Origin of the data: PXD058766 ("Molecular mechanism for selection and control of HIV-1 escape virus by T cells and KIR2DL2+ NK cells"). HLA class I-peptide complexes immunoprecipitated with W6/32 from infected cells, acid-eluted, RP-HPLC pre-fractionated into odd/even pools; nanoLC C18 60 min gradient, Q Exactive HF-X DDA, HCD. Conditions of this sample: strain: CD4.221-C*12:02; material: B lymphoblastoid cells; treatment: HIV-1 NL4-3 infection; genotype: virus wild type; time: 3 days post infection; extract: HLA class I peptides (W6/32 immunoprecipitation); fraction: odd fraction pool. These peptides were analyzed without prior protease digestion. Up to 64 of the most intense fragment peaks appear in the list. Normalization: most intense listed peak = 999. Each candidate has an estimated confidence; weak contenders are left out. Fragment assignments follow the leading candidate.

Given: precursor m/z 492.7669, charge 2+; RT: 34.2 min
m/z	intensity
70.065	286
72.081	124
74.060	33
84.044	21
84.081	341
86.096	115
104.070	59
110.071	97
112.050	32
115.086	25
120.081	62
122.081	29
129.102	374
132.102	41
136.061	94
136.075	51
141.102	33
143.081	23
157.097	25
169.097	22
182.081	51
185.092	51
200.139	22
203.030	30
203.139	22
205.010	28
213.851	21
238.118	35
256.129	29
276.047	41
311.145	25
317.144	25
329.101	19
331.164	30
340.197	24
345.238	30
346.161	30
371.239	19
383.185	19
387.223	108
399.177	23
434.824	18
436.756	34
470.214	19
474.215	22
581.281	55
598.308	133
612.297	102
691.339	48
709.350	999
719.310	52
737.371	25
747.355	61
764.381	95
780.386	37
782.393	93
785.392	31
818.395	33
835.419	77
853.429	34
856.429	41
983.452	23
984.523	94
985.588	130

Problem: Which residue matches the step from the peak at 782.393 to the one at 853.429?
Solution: For a gap of 71.036, the match is alanine (A), with residue mass 71.037.

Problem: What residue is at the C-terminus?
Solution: Leucine or isoleucine, symbol L/I.

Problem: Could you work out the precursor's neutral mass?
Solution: Subtract 1.00728 from the m/z and multiply the result by 2: 983.519 Da.

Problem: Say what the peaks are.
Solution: 132.10 y1, 203.14 y2, 387.22 y4, 785.39 y7, 856.43 y8, 200.14 b2, 598.31 b5, 782.39 b7, 853.43 b8, 581.28 b5-17, 764.38 b7-18, 383.19 b7-17^2, 835.42 b8-18, 984.52 parent, 238.12 internal-PSA-18, 256.13 internal-PSA, 399.18 internal-FNH, 470.21 internal-AFNH, 70.07 P immonium, 84.08 K-17 immonium, 86.10 L/I immonium, 110.07 H immonium, 120.08 F immonium

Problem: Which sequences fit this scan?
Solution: KAFNHPSAL
Probability: 99%

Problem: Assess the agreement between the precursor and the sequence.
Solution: Theory gives m/z 492.7667; the error is then +0.4 ppm.